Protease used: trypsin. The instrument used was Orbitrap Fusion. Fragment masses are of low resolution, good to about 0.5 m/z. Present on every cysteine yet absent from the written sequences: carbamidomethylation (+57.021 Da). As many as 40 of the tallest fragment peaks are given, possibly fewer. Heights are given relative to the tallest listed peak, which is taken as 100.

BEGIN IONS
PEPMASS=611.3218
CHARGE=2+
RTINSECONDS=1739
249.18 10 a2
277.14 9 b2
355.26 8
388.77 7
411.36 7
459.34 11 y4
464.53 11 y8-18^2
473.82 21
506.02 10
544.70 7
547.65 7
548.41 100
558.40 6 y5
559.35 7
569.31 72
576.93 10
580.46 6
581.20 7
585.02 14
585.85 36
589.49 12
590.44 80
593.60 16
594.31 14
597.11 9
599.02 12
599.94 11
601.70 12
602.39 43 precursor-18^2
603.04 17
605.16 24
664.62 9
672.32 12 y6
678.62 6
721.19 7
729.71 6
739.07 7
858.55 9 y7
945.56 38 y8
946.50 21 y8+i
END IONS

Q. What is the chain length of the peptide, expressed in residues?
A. Residues: 10.

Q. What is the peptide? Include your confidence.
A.
1. LYSWNVNGIR (confidence 0.99)

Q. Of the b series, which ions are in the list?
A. b2.

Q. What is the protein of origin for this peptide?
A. Exodeoxyribonuclease III (PTZ04_10500, A0ABT5UP15), residues 3 to 12 (other genes whose proteins hold it: 2).

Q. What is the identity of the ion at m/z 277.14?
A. The signal at m/z 277.14 is annotated b2: the first 2 residues (LY), charge 1+.

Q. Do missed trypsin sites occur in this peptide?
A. Zero.